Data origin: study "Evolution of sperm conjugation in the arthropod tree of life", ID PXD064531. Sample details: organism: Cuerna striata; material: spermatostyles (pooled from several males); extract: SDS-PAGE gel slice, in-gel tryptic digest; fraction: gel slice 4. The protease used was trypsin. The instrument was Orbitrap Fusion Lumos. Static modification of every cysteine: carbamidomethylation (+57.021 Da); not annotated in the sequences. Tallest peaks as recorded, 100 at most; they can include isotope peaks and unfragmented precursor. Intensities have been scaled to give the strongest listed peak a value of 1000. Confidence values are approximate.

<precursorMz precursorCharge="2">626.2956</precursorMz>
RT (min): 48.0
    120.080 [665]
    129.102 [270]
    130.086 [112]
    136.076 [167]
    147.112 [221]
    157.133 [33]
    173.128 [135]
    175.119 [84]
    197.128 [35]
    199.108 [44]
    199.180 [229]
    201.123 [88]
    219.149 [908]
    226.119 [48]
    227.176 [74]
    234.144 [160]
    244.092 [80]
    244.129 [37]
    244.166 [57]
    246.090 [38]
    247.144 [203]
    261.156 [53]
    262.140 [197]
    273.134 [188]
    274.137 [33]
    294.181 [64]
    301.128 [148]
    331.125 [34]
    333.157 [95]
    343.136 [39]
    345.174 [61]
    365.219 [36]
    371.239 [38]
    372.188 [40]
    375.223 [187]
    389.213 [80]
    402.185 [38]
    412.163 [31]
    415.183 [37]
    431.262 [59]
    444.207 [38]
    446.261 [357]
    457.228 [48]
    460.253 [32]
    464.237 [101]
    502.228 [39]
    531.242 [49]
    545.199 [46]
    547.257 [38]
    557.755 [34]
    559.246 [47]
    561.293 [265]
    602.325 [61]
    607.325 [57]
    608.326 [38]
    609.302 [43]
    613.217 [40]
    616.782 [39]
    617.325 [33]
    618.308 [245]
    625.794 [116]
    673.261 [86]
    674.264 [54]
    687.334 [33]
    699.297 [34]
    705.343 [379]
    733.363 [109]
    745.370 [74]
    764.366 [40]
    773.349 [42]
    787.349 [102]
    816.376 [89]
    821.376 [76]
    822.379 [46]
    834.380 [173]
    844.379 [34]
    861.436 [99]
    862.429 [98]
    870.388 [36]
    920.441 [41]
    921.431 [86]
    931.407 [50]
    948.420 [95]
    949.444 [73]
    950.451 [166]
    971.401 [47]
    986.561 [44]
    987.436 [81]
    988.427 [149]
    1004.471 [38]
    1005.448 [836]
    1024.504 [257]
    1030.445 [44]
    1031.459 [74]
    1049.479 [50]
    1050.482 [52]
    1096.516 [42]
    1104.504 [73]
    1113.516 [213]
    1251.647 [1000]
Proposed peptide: FVGNESGN[Deamidated]ALDK - very high, 99%
Elemental formula: C53H82N14O21 | Calculated mass: 1250.5779 Da | Bonds covered: 11 of 11 | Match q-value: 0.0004 | Precursor neutral mass: 1250.577 Da | Residues the ladder does not order: none
Matched peaks: 120.080 = immonium F, 129.102 = y1-H2O, 130.086 = y1-NH3, 147.112 = y1, 219.149 = a2, 244.092 = internal-NE, 244.129 = y2-H2O, 247.144 = b2, 262.140 = y2, 331.125 = internal-NES, 375.223 = y3, 415.183 = internal-N[Deamidated]ALD, 446.261 = y4, 547.257 = b5, 561.293 = y5, 618.308 = y6, 687.334 = y7-H2O, 705.343 = y7, 816.376 = y8-H2O, 834.380 = y8, 931.407 = y9-NH3, 948.420 = y9, 987.436 = y10-H2O, 988.427 = y10-NH3, 1005.448 = y10, 1104.504 = y11